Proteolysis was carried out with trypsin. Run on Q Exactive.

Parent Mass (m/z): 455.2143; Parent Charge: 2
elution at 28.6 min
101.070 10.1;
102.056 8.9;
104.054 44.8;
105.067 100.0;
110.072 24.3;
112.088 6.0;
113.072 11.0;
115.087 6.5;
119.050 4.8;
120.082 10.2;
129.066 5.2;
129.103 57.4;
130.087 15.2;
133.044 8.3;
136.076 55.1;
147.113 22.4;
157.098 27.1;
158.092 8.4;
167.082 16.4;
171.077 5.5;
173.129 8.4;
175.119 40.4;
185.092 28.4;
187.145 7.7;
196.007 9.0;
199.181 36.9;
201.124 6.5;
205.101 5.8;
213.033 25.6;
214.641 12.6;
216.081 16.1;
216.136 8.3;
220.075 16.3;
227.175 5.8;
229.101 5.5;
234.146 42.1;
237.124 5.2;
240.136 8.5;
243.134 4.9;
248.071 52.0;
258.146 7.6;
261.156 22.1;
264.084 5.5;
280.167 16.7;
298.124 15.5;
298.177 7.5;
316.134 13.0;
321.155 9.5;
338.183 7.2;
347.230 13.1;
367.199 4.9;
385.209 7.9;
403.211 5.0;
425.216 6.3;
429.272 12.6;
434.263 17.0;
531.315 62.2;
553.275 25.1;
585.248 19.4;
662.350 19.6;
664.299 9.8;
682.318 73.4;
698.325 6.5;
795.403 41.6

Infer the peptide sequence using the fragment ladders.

Given a precursor m/z of 455.2143 and a charge of 2+, the neutral mass equals 908.414 Da.

The y ladder begins at 19.018 (water plus a proton) and is read from the C-terminus:
y1 147.113: +128.095 = K
y2 234.146: +87.033 = S
y3 347.230: +113.084 = L/I
y4 434.263: +87.033 = S
y5 531.315: +97.052 = P
y6 662.350: +131.035 = M
From the end of the y ladder to the whole peptide (MH+): 247.07 = perhaps C(+57.02) + S (order unknown)

Reading, N- to C-terminus: [247.07]MPSLSK (unresolved stretches are given as masses). I and L are not distinguished.

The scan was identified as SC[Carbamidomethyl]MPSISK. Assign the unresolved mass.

The gap of 247.07 is SC[Carbamidomethyl], calculated 247.063.
Peptide mass: 908.410 Da (calculated).

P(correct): 99%
Fragment matches:
104.05  Imm-M
129.10  y1-H2O
130.09  y1-NH3
133.04  Imm-C(cam)
147.11  y1
216.14  y2-H2O
220.08  a2
234.15  y2
248.07  b2
280.17  internal PSI-H2O
298.12  internal MPS-H2O
298.18  internal PSI
316.13  internal MPS
347.23  y3
385.21  internal PSIS
434.26  y4
531.32  y5
662.35  y6